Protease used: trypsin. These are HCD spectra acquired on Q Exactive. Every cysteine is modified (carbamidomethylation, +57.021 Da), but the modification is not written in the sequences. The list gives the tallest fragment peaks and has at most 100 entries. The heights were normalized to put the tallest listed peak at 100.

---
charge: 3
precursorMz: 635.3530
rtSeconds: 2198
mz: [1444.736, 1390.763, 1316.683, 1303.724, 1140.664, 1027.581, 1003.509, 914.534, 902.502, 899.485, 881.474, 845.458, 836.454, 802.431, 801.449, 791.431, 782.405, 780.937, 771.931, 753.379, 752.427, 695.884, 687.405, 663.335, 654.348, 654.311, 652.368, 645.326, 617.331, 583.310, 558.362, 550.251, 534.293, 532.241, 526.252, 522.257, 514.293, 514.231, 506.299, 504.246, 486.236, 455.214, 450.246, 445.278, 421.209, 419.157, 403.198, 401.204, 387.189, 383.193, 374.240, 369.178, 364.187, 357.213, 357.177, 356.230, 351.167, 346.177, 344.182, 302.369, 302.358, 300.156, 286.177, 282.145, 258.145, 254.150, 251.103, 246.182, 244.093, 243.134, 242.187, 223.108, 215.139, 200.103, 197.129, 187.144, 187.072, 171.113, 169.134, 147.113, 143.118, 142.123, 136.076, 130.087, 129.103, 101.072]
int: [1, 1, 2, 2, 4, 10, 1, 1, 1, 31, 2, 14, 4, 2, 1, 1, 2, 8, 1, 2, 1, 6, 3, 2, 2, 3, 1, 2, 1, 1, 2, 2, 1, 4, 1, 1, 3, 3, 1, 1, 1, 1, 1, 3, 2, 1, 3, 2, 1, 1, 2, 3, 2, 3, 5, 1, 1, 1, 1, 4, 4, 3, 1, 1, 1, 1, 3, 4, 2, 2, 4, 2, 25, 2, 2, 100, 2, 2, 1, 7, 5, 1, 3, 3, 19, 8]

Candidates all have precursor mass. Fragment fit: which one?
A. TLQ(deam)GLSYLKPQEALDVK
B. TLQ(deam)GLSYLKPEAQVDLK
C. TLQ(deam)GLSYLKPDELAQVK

The answer is C, TLQ(deam)GLSYLKPDELAQVK. Count of matched b and y ions: 18 for A, 17 for B and 22 for C.

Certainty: very strong, 99%
Labelled peaks: 101.072 is Q immonium, 129.103 is y1-H2O, 130.087 is y1-NH3, 136.076 is Y immonium, 143.118 is internal GL-CO, 147.113 is y1, 171.113 is internal GL, 187.072 is internal Q(deam)G, 187.144 is a2, 197.129 is b2-H2O, 200.103 is internal AQ, 215.139 is b2, 223.108 is internal SY-CO, 242.187 is internal LK, 243.134 is internal LQ(deam), 246.182 is y2, 251.103 is internal SY, 258.145 is internal GLS, 300.156 is internal LQ(deam)G, 344.182 is b3, 346.177 is internal LSY-H2O, 356.230 is y3-H2O, 357.213 is y3-NH3, 364.187 is internal LSY, 374.240 is y3, 383.193 is b4-H2O, 387.189 is internal Q(deam)GLS, 401.204 is b4, 421.209 is internal GLSY, 445.278 is y4, 450.246 is y8²⁺, 455.214 is internal PDEL, 514.293 is b5, 526.252 is internal PDELA, 558.362 is y5, 583.310 is b6-H2O, 652.368 is y11²⁺, 654.311 is internal PDELAQ, 687.405 is y6, 695.884 is y12²⁺, 752.427 is y13²⁺, 771.931 is y14-H2O²⁺, 780.937 is y14²⁺, 802.431 is y7, 836.454 is y15-H2O²⁺, 845.458 is y15²⁺, 881.474 is y8-H2O, 899.485 is y8, 1027.581 is y9, 1140.664 is y10, 1303.724 is y11, 1390.763 is y12